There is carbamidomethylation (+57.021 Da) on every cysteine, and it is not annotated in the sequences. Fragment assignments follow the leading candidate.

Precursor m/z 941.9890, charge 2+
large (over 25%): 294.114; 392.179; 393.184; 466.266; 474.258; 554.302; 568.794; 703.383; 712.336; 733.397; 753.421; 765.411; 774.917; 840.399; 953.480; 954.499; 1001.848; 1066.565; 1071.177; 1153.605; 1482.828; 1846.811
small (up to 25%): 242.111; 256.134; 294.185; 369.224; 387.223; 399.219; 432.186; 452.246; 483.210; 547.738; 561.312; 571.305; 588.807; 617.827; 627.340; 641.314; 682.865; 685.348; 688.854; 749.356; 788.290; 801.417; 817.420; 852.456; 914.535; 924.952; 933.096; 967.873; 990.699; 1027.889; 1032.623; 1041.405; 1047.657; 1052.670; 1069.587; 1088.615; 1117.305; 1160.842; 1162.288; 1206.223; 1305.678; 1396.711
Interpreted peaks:
* 817.420 = y8
* 641.314 = b5
* 712.336 = b6 +A
* 840.399 = b7 +Q
* 953.480 = b8 +L
* 1066.565 = b9 +I
* 1153.605 = b10 +S
* 568.794 = b10-NH3++
* 774.917 = b14-NH3++
* 387.223 = int LTTA
Peptide matches:
1) HFQEVAQLISPLTTAPM: 70%
2) none of these: 30%
Neutral mass: 1881.963 Da

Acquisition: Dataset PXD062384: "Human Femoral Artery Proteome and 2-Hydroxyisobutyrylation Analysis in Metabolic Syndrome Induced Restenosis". The sample was taken from Homo sapiens. The digesting enzyme was trypsin. For these measurements the instrument was timsTOF Pro. Fragment peaks have been charge-reduced to 1+ wherever their charge could be determined.